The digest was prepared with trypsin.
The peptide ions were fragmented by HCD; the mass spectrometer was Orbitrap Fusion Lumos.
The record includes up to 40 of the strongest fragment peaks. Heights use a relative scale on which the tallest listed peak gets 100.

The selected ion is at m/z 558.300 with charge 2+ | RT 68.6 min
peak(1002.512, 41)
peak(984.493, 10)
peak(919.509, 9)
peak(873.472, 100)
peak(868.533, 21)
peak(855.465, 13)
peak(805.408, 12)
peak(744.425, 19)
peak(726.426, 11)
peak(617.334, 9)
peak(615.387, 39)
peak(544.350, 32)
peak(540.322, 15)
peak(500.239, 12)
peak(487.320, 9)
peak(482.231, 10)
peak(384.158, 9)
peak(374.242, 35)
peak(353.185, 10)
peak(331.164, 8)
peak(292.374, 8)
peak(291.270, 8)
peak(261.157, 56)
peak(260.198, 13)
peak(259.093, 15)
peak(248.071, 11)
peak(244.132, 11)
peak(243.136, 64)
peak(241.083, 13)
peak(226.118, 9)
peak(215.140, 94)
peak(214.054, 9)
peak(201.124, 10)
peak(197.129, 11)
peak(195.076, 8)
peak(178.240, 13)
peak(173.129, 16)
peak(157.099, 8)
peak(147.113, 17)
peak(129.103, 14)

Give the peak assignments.
- y1 +K, 147.113
- y2 +N, 261.157
- y3 +I, 374.242
- y5 +GL, 544.350
- y6 +A, 615.387
- y7 +E, 744.425
- y8 +E, 873.472
- y9 +E, 1002.512
- b2 +LE, 243.136
- y1-H2O, 129.103
- y2-NH3, 244.132
- y7-H2O, 726.426
- y8-H2O, 855.465
- a2, 215.140
- int(EE-H2O), 241.083
- int(EE), 259.093

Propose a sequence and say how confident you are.
LEEEAGLINK, probability 0.99

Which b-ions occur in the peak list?
b2.

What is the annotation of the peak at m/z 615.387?
It is y6 at m/z 615.387: the last 6 residues (AGLINK), charge 1+.

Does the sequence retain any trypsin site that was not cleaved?
No, none.